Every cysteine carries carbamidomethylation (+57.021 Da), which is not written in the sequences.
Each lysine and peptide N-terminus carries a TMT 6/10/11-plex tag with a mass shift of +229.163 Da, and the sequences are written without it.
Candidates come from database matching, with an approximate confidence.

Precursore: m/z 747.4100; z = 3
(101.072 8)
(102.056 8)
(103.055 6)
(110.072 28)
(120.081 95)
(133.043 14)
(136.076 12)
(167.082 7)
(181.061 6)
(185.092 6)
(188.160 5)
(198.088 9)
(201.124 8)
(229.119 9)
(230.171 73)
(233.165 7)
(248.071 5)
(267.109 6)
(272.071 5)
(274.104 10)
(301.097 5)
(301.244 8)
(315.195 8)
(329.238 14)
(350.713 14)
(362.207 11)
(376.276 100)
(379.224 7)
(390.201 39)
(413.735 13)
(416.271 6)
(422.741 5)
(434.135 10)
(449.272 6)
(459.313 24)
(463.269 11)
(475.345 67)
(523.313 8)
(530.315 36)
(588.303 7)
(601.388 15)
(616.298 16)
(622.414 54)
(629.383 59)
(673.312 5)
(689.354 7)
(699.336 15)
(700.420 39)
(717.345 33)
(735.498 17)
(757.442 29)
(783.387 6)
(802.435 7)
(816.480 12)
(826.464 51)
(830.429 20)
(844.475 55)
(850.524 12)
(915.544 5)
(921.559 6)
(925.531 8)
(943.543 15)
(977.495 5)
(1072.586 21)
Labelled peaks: y1 376.276, y2 475.345, y3 622.414, y4 735.498, y5 850.524, y6 921.559, b1 329.238, b2 416.271, b3 530.315, b4 629.383, b5 700.420, b6 757.442, b7 844.475, b8 943.543, b9 1072.586, b7-H2O 826.464, b8-H2O 925.531, a1 301.244, a4 601.388, a7 816.480, a8 915.544, int VE-CO 201.124, int VE 229.119, int CS 248.071, int SAD 274.104, int CSAD 434.135, imm(E) 102.056, imm(F) 120.081, imm(C(cam)) 133.043, intact tag 230.171
Putative peptide: VSNVAGSVECSADLFVK 99%
Precursor mass error: +7.0 ppm
Bond coverage: 15 of 16
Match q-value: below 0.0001
Protein: Titin (Ttn, A2ASS6)
Protein positions: 5168-5184
Taxon: Mus musculus
Neutral mass: 2239.208 Da

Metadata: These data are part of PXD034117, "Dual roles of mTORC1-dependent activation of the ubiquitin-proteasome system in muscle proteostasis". Sampled organism(s): Mus musculus. Recorded for this sample: material: skeletal muscle. The peptides come from proteins digested with trypsin. Tandem mass spectra were obtained on Q Exactive HF.